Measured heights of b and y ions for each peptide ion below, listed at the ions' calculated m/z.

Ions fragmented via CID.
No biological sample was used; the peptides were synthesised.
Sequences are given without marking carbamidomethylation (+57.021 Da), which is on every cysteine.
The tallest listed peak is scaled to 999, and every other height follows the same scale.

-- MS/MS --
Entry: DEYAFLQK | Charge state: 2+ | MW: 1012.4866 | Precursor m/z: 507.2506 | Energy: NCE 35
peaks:
147.113=10 y1;245.077=460 b2;275.171=30 y2;385.216=80 y6(2+);388.255=100 y3;
408.140=210 b3;449.737=10 y7(2+);479.177=350 b4;535.324=270 y4;606.361=400 y5;
626.246=60 b5;739.330=60 b6;769.424=999 y6;867.388=80 b7

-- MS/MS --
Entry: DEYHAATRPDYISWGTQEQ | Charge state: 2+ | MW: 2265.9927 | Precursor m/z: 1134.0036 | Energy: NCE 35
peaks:
404.178=20 y3;505.225=20 y4;545.199=110 b4;562.247=80 y5;616.236=130 b5;
660.286=10 b11(2+);687.273=90 b6;716.828=30 b12(2+);748.326=150 y6;760.344=40 b13(2+);
788.321=60 b7;835.358=250 y7;853.384=50 b14(2+);881.895=50 b15(2+);930.437=190 y16(2+);
932.418=80 b16(2+);944.422=450 b8;948.442=70 y8;996.448=330 b17(2+);1011.969=290 y17(2+);
1041.475=30 b9;1060.969=999 b18(2+);1076.490=210 y18(2+);1111.505=180 y9;1156.502=390 b10;
1319.565=140 b11;1323.585=230 y11;1432.649=579 b12;1479.686=120 y12;1519.681=150 b13;
1580.734=110 y13;1651.771=170 y14;1705.760=250 b14;1722.808=150 y15;1762.782=50 b15;
1863.830=40 b16

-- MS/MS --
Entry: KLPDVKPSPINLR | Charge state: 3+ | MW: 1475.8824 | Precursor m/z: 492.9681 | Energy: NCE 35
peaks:
242.186=90 b2;306.695=30 y5(2+);398.737=200 y7(2+);402.246=20 y3;433.261=10 b8(2+);
454.266=180 b4;462.785=30 y8(2+);481.787=50 b9(2+);512.319=400 y9(2+);553.334=50 b5;
569.833=20 y10(2+);612.383=80 y5;618.359=999 y11(2+);674.901=480 y12(2+);681.429=70 b6;
699.415=20 y6;796.468=270 y7

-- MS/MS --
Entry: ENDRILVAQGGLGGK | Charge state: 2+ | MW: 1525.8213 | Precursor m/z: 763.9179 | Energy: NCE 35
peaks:
261.156=111 y3;374.240=74 y4;431.261=74 y5;488.283=444 y6;515.221=111 b4;
520.280=74 b9(2+);577.302=74 b11(2+);584.862=999 y12(2+);616.341=185 y7;628.305=148 b5;
633.844=148 b12(2+);642.375=148 y13(2+);662.354=37 b13(2+);687.378=851 y8;690.865=148 b14(2+);
699.397=592 y14(2+);741.389=407 b6;786.447=407 y9;840.457=925 b7;899.531=185 y10;
911.495=444 b8;1012.615=185 y11;1039.553=555 b9;1096.575=185 b10;1153.596=185 b11;
1266.680=407 b12;1323.702=185 b13;1380.723=185 b14

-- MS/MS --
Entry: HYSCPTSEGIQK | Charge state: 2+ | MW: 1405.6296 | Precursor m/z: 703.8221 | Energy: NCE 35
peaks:
275.171=30 y2;301.130=480 b2;388.162=50 b3;445.277=130 y4;481.687=10 b8(2+);
510.245=60 y9(2+);548.192=130 b4;566.740=20 b10(2+);574.320=20 y5;635.293=170 y11(2+);
661.352=80 y6;746.293=40 b6;762.399=30 y7;833.325=20 b7;859.452=420 y8;
962.367=120 b8;1019.389=260 b9;1106.515=999 y10;1132.473=160 b10;1260.531=120 b11;
1269.578=240 y11

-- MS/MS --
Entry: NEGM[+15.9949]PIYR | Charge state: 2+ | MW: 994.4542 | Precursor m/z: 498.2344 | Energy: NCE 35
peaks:
175.119=80 y1;244.093=230 b2;301.114=100 b3;338.182=220 y2;348.181=20 y5(2+);
376.692=40 y6(2+);441.213=50 y7(2+);448.150=519 b4;451.266=20 y3;545.202=20 b5;
548.319=999 y4;658.286=70 b6;695.354=110 y5;752.376=719 y6;821.350=50 b7

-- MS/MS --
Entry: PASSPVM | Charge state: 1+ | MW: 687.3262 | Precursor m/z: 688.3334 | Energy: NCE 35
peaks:
249.127=60 y2;256.129=70 b3;343.161=400 b4;346.180=999 y3;433.212=270 y4;
440.214=170 b5;520.244=130 y5;539.282=669 b6;591.281=40 y6